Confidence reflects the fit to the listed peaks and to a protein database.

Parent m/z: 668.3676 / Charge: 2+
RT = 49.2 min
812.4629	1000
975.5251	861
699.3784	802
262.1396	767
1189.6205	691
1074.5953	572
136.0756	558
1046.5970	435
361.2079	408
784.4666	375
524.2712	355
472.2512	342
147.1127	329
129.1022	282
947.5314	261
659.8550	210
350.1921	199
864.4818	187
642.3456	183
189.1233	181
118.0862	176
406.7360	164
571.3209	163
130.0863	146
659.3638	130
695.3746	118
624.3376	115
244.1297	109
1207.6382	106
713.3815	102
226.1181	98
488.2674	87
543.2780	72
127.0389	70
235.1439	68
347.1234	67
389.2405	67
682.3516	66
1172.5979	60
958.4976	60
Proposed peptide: RLSDVQIYVDK (99%)
Elemental formula: C59H98N16O19
Intensity explained: 87%
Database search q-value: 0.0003
From protein: Interferon-induced protein with tetratricopeptide repeats 2 (IFIT2, P09913)
Assignments: y1-H2O at 129.1022, y1-NH3 at 130.0863, imm(Y) at 136.0756, y1 at 147.1127, y2-H2O at 244.1297, y2 at 262.1396, b6(2+) at 350.1921, y3 at 361.2079, b7(2+) at 406.7360, b4 at 472.2512, b8(2+) at 488.2674, y4 at 524.2712, b5 at 571.3209, prec-H2O(2+) at 659.3638, prec-NH3(2+) at 659.8550, b6-NH3 at 682.3516, b6 at 699.3784, a7 at 784.4666, b7 at 812.4629, y7 at 864.4818, a8 at 947.5314, b8-NH3 at 958.4976, b8 at 975.5251, a9 at 1046.5970, b9 at 1074.5953, b10-NH3 at 1172.5979, b10 at 1189.6205

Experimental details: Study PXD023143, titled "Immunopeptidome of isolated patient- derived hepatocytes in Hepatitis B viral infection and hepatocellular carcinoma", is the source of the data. Species: Homo sapiens. Sample details: extract: HLA-I bound peptides (immunoprecipitation). A protease was not used on the sample before the peptides were measured. Instrument = Orbitrap Fusion Lumos; fragmentation = HCD.